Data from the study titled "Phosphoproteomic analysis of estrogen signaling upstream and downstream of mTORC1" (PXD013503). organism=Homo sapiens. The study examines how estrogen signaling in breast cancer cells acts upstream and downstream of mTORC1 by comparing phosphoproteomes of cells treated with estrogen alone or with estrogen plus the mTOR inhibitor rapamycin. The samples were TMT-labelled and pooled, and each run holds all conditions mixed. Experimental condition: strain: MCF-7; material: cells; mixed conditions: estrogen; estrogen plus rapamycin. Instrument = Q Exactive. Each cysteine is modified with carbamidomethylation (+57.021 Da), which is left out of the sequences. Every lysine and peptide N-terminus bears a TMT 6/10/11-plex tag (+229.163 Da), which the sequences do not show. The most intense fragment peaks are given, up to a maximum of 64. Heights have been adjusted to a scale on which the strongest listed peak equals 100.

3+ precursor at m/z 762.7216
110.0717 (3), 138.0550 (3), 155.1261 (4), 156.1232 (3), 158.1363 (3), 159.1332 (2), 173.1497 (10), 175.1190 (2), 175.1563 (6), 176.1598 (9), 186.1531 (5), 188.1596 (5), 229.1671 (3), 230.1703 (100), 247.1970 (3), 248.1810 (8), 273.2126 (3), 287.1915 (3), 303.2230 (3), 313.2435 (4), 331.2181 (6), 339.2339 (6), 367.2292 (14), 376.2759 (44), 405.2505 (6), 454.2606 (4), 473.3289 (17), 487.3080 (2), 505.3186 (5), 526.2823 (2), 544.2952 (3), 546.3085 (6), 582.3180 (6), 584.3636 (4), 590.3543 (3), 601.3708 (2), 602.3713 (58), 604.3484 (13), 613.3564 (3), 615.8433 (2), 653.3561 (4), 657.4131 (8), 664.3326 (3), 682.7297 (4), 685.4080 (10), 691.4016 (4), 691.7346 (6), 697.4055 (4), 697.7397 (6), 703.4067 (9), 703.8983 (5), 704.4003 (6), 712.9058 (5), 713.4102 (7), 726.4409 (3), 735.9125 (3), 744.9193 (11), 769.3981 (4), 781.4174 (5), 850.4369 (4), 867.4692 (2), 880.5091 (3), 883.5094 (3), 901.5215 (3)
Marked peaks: {"376.2759": "y(1) +K", "505.3186": "y(2) +E", "602.3713": "y(3) +P", "367.2292": "b(1) +H", "454.2606": "b(2) +S", "582.3180": "b(3) +Q", "653.3561": "b(4) +A", "781.4174": "b(5) +Q", "487.3080": "y(2)-H2O", "584.3636": "y(3)-H2O", "685.4080": "y(4)-H3PO4", "883.5094": "y(6)-H3PO4", "850.4369": "b(6)-H3PO4", "604.3484": "b(7)-H3PO4++", "703.4067": "b(9)-H3PO4++", "339.2339": "a(1)", "110.0717": "immonium H", "230.1703": "tag ion", "703.8983": "b(9)-H3PO4++ isotope", "704.4003": "b(9)-H3PO4++ 2nd isotope"}
Best match: HSQAQS(+79.97)KPTT(+79.97)PEK (80%); or HSQAQS(+79.97)KPT(+79.97)TPEK (15%)
The fragments leave the site open.
Protein match: Brefeldin A-inhibited guanine nucleotide-exchange protein 2 (ARFGEF2, Q9Y6D5)
Neutral mass: 2285.143 Da